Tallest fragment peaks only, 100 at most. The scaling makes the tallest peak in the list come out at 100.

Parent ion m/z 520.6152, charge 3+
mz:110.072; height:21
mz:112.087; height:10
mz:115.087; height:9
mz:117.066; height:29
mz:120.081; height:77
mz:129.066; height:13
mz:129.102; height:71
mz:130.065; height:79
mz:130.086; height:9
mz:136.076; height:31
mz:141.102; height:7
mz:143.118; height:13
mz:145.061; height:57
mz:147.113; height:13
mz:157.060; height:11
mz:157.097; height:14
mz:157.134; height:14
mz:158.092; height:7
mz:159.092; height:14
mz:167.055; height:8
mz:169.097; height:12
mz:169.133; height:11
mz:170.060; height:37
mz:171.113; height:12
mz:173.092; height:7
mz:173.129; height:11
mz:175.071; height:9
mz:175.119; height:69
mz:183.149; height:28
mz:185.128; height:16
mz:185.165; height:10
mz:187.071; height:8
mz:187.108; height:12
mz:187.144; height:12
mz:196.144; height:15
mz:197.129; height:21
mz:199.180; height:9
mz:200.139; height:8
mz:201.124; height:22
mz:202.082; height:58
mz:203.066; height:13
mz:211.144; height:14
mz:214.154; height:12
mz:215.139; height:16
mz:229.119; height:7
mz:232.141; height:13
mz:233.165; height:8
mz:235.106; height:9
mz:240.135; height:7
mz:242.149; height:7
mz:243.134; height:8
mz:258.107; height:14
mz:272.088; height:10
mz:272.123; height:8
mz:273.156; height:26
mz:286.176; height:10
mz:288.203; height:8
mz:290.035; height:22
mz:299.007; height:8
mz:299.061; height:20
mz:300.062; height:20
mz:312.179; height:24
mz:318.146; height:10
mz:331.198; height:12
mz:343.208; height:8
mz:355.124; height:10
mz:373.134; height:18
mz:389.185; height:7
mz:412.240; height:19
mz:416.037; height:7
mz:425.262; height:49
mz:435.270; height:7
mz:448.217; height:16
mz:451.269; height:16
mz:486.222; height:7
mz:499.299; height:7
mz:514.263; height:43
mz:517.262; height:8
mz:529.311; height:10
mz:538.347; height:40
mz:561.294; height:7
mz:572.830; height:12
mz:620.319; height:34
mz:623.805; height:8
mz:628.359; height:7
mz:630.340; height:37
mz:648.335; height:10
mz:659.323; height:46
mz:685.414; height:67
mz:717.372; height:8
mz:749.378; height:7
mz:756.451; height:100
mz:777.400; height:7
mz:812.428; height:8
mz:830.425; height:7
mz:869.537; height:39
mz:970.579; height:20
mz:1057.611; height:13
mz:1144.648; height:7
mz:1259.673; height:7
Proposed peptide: SGGVDSSTLAFLLHR
Conf.: 99%
Other possibilities: none in contention
PTMs: none
Chemical formula: C68H110N20O22
Calculated mass: 1558.8104 Da
Observed mass: 1558.824 Da
Order taken from the database: S1-G2
Peak identities: 110.072 [H immonium]; 112.087 [R-NH3 immonium]; 117.066 [a2]; 120.081 [F immonium]; 145.061 [b2]; 158.092 [y1-NH3]; 175.119 [y1]; 202.082 [b3]; 272.123 [int GVD]; 286.176 [int TLA]; 312.179 [y2]; 343.208 [y5++]; 425.262 [y3]; 435.270 [y7++]; 529.311 [y9++]; 538.347 [y4]; 572.830 [y10++]; 630.340 [y11++]; 685.414 [y5]; 756.451 [y6]; 869.537 [y7]; 970.579 [y8]; 1057.611 [y9]; 1144.648 [y10]; 1259.673 [y11]

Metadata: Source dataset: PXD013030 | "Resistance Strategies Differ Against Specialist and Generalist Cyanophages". Experimental condition: organism: Synechococcus; treatment: cyanophage infection. enzyme=trypsin. Mass spectrometer: Q Exactive. Fragmentation method: HCD.